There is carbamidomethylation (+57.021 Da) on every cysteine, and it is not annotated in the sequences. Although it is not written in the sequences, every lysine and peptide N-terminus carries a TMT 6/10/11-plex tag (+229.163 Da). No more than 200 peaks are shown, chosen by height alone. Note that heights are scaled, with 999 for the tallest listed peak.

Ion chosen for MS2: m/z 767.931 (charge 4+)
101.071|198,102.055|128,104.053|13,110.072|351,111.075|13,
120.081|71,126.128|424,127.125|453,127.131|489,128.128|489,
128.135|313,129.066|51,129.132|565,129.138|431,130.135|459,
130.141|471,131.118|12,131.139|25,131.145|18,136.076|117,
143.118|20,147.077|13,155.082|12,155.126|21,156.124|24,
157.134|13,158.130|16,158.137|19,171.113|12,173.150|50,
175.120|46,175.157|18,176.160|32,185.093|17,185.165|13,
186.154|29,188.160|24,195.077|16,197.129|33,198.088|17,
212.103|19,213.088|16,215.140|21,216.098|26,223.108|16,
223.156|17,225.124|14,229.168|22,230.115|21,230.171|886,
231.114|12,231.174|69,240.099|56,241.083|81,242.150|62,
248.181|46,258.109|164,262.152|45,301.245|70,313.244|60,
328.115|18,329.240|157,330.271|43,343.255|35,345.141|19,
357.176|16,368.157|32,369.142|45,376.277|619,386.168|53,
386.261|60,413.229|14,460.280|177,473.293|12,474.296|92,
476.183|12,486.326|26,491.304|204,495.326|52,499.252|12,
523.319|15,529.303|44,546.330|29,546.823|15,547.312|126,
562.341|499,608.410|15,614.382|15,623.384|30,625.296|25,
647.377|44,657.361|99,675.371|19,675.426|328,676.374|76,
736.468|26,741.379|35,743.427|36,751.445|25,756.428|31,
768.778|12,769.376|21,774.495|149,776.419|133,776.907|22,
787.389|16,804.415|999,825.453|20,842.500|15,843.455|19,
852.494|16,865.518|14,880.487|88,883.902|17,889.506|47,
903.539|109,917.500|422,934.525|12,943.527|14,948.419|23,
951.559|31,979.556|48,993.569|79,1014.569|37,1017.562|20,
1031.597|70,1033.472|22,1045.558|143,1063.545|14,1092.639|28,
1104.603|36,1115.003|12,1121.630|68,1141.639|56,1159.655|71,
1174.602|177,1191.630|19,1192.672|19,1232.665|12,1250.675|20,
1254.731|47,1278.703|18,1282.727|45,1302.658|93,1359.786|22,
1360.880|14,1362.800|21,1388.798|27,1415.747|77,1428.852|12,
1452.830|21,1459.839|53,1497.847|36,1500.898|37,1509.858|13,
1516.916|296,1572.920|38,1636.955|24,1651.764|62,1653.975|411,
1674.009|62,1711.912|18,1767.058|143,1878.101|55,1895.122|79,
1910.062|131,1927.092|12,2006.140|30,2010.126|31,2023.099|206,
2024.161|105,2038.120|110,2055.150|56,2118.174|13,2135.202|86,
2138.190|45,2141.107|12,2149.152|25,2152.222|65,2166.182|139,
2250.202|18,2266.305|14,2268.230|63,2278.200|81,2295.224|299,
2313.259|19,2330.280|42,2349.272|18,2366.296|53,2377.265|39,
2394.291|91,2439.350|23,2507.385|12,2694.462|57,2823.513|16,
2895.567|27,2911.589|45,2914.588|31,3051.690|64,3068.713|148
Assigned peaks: 101.071 = Imm-Q; 102.055 = Imm-E; 104.053 = Imm-M; 110.072 = Imm-H; 111.075 = Imm-H M+1; 126.128 = reporter; 127.125 = reporter; 127.131 = reporter; 128.128 = reporter; 128.135 = reporter; 129.132 = reporter; 129.138 = reporter; 130.135 = reporter; 130.141 = reporter; 131.139 = reporter; 131.145 = reporter; 198.088 = SQ-H2O internal; 216.098 = SQ internal; 230.115 = QE-CO internal; 230.171 = whole tag; 231.174 = whole tag M+1; 240.099 = QE-H2O internal; 242.150 = IQ internal; 258.109 = QE internal; 301.245 = a1; 329.240 = b1; 345.141 = SQE internal; 357.176 = QEV internal; 368.157 = QEQ-H2O internal; 376.277 = y1; 386.168 = QEQ internal; 460.280 = b2; 473.293 = y2-H2O; 476.183 = MSQE internal; 486.326 = KQ internal; 491.304 = y2; 495.326 = HK internal; 499.252 = QEIQ internal; 529.303 = b3-H2O; 547.312 = b3; 562.341 = y3; 608.410 = LHK internal; 614.382 = KQQ internal; 623.384 = HKQ internal; 647.377 = a4; 657.361 = b4-H2O; 675.371 = b4; 675.426 = y4; 736.468 = QLHK internal; 743.427 = KQQE internal; 751.445 = HKQQ internal; 774.495 = y5; 776.419 = a5; 776.907 = b11^2+; 787.389 = b5-NH3; 804.415 = b5; 889.506 = a6; 903.539 = y6; 917.500 = b6; 1014.569 = y7-NH3; 1017.562 = a7; 1031.597 = y7; 1045.558 = b7; 1141.639 = y8-H2O; 1159.655 = y8; 1174.602 = b8; 1302.658 = b9; 1415.747 = b10; 1516.916 = y9; 1636.955 = y10-NH3; 1653.975 = y10; 1767.058 = y11; 1878.101 = y12-NH3; 1895.122 = y12; 1910.062 = b12; 2006.140 = y13-H2O; 2010.126 = a13; 2024.161 = y13; 2038.120 = b13; 2135.202 = y14-NH3; 2138.190 = a14; 2149.152 = b14-NH3; 2152.222 = y14; 2166.182 = b14; 2278.200 = b15-NH3; 2295.224 = b15; 2366.296 = a16; 2377.265 = b16-NH3; 2394.291 = b16; 2507.385 = b17; 3068.713 = parent
Rank 1: VMSQEIQEQLHKQQEVIADK (0.99)
Elemental formula: C125[13C]12H229N32[15N]3O41S
Calculated mass: 3067.6945 Da
Cleavages seen: 19 of 19
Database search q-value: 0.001
From protein: Cytoplasmic dynein 1 heavy chain 1 (DYNC1H1, Q14204)
Location: 3255-3274
Observed mass: 3067.695 Da
Order not shown by the fragments: none

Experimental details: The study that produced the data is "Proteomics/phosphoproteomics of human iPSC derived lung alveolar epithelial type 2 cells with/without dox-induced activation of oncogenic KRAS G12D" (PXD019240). The origin of the sample is Homo sapiens. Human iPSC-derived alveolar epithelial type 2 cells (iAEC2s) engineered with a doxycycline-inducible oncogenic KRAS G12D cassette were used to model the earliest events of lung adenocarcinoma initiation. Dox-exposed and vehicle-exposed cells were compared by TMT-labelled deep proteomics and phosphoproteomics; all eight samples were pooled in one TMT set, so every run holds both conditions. For digestion, trypsin was used. Instrument of acquisition: Q Exactive HF-X. Fragment m/z values are singly charged equivalents where a charge could be assigned, and as recorded otherwise.